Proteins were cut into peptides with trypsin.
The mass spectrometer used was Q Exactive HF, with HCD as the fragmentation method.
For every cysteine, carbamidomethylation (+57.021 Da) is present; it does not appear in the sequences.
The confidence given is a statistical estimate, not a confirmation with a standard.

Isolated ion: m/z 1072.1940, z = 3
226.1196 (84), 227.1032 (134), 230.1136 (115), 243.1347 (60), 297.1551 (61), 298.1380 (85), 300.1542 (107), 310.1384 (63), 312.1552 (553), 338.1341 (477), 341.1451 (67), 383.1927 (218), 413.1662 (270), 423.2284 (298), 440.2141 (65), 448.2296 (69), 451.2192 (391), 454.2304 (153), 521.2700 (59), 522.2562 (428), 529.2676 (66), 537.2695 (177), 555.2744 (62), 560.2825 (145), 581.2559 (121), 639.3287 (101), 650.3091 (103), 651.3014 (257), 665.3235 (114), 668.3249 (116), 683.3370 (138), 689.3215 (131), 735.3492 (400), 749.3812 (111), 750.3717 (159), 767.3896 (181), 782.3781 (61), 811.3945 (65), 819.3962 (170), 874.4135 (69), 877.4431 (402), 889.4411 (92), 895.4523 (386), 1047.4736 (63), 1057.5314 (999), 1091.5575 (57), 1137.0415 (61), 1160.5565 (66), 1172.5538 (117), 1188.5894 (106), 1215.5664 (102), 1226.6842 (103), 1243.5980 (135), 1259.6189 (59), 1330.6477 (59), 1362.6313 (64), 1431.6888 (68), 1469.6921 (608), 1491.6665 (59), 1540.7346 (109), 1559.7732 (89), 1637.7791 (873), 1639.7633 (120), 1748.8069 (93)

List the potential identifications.
QPELAEVQPVDAATQPAPEADPASIEHFEK
Confidence: 0.99

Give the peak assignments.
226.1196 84 b2+
227.1032 134 int PE
230.1136 115 int TQ
243.1347 60 int EL
297.1551 61 int QPA
298.1380 85 int APE
300.1542 107 int AEV
310.1384 63 none
312.1552 553 int PVD
338.1341 477 b3-NH3+
341.1451 67 none
383.1927 218 int PVDA
413.1662 270 int PEAD
423.2284 298 y3+
440.2141 65 int QPVD
448.2296 69 none
451.2192 391 b4-NH3+
454.2304 153 int EVQP
521.2700 59 b5-H2O+
522.2562 428 b5-NH3+
529.2676 66 y9++
537.2695 177 none
555.2744 62 int PVDAAT
560.2825 145 y4+
581.2559 121 int PAPEAD
639.3287 101 none
650.3091 103 b6-H2O+
651.3014 257 b6-NH3+
665.3235 114 none
668.3249 116 b6+
683.3370 138 none
689.3215 131 y5+
735.3492 400 y13++
749.3812 111 b7-H2O+
750.3717 159 b7-NH3+
767.3896 181 b7+
782.3781 61 none
811.3945 65 none
819.3962 170 y15++
874.4135 69 y16-H2O++
877.4431 402 b8-H2O+
889.4411 92 y7+
895.4523 386 b8+
1047.4736 63 none
1057.5314 999 y9+
1091.5575 57 b10+
1137.0415 61 none
1160.5565 66 y22++
1172.5538 117 y10+
1188.5894 106 b11-H2O+
1215.5664 102 y23-H2O++
1226.6842 103 none
1243.5980 135 y11+
1259.6189 59 b12-H2O+
1330.6477 59 b13-H2O+
1362.6313 64 none
1431.6888 68 none
1469.6921 608 y13+
1491.6665 59 none
1540.7346 109 y14+
1559.7732 89 b15-H2O+
1637.7791 873 y15+
1639.7633 120 none
1748.8069 93 y16-NH3+

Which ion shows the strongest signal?
m/z: 1057.5314 | Ion: y9+ | Description: the last 9 residues (PASIEHFEK), charge 1+

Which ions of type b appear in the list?
b2, b6, b7, b8 and b10.